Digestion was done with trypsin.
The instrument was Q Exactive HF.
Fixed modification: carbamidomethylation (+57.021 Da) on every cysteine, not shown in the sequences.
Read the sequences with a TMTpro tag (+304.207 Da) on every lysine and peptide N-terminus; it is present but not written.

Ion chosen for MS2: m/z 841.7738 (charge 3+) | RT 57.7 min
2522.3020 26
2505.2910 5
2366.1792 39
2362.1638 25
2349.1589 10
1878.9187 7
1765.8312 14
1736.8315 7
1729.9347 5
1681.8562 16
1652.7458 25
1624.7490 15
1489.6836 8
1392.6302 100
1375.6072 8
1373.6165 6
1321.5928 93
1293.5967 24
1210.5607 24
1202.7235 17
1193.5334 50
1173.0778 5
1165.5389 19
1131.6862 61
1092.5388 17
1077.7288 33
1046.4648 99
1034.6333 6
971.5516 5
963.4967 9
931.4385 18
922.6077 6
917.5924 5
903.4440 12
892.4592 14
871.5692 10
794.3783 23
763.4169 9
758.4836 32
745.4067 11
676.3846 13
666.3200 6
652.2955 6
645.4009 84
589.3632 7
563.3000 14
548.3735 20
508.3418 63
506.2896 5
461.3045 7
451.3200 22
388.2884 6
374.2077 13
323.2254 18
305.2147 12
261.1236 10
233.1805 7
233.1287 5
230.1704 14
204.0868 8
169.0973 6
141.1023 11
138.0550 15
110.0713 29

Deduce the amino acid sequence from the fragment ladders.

The precursor, m/z 841.7738 with charge state 3+, has neutral mass 2522.300 Da.

y ladder as read from the C-terminus, with water plus a proton (19.018) as the base:
y1 451.3200: +432.3022 = K(+304.21)
y2 508.3418: +57.0218 = G
y3 645.4009: +137.0591 = H
y4 758.4836: +113.0827 = L/I
y5 871.5692: +113.0856 = L/I
y6 1034.6333: +163.0641 = Y
y7 1131.6862: +97.0529 = P
y8 1202.7235: +71.0373 = A
y ion 1729.9347: +527.2112 = a gap, not read here
Between the last y ion and the whole peptide (MH+): 793.37 = a gap, not read here

The b-ion series, read from the N-terminus, with a start of 1.007 (one proton):
b2 506.2896: +505.2823 = a gap that could be N + S, after taking off the terminal +304.21
b3 666.3200: +160.0304 = C(+57.02)
b4 794.3783: +128.0583 = Q
b5 931.4385: +137.0602 = H
b6 1046.4648: +115.0263 = D
b7 1193.5334: +147.0686 = F
b8 1321.5928: +128.0594 = Q
b9 1392.6302: +71.0374 = A
b10 1489.6836: +97.0534 = P
b11 1652.7458: +163.0622 = Y
b12 1765.8312: +113.0854 = L/I
b13 1878.9187: +113.0875 = L/I
Remainder from the last b ion to MH+ minus water: 626.38 = a gap, not read here

Result: [505.2823 Da]CQHDFQAPYLLHGK, incomplete where a mass is shown. Read L as L or I.

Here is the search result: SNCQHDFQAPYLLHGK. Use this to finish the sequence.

[TMTpro]-SN accounts for the 505.2823 gap (calc. 505.282).
The whole peptide comes to 2522.299 Da, against 2522.300 measured.

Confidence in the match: 99%
Fragment matches: 451.3200 is y1, 508.3418 is y2, 645.4009 is y3, 758.4836 is y4, 871.5692 is y5, 1034.6333 is y6, 1131.6862 is y7, 1202.7235 is y8, 1729.9347 is y12, 506.2896 is b2, 666.3200 is b3, 794.3783 is b4, 931.4385 is b5, 1046.4648 is b6, 1193.5334 is b7, 1321.5928 is b8, 1392.6302 is b9, 1489.6836 is b10, 1652.7458 is b11, 1765.8312 is b12, 1878.9187 is b13, 652.2955 is b8-H2O^2, 1375.6072 is b9-NH3, 903.4440 is a5, 1165.5389 is a7, 1293.5967 is a8, 1624.7490 is a11, 141.1023 is int. AP-CO, 169.0973 is int. AP, 233.1287 is int. PY-CO, 261.1236 is int. PY, 374.2077 is int. PYL, 110.0713 is imm(H), 305.2147 is intact tag